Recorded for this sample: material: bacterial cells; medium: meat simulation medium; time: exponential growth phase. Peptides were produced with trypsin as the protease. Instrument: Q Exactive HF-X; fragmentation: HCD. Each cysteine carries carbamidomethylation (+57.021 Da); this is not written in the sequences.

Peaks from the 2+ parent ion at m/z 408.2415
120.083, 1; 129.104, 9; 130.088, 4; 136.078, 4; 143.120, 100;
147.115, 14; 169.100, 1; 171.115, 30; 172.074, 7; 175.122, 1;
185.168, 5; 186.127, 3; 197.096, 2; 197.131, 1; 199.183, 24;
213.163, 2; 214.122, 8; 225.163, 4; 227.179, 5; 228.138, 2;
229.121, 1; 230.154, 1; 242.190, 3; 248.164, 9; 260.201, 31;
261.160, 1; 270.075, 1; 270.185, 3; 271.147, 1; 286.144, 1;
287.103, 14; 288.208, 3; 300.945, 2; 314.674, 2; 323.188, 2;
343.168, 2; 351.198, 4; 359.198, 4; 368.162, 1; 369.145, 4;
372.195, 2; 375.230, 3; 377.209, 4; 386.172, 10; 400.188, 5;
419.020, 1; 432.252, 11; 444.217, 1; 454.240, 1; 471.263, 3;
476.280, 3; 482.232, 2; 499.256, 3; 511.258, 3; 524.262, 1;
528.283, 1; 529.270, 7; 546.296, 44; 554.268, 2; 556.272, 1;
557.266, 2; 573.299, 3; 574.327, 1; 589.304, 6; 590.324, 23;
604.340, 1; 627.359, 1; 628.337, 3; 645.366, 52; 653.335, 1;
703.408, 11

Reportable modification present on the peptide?
No.

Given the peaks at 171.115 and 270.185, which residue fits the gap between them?
Difference 99.070, in line with valine (V) (residue mass 99.068).

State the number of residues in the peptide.
8 residues.

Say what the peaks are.
y(1)	147.115
y(2)	260.201
y(3)	375.230
y(4)	432.252
y(5)	546.296
y(6)	645.366
y(6)++	323.188
b(2)	171.115
b(3)	270.185
y(1)-H2O	129.104
y(1)-NH3	130.088
y(5)-H2O	528.283
y(5)-NH3	529.270
y(6)-H2O	627.359
y(6)-NH3	628.337
y(6)-NH3++	314.674
a(2)	143.120
a(3)	242.190
int NG	172.074
int LV-CO	185.168
int VN-CO	186.127
int LV	213.163
int VN	214.122
int DI	229.121
int GDI	286.144
int NGD	287.103
int VNGD	386.172
int NGDI	400.188

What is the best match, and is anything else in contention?
GLVNGDIK (0.99)

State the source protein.
ATP-dependent 6-phosphofructokinase (pfkA, A0A1D2KC71, Brochothrix thermosphacta), residues 43 to 50.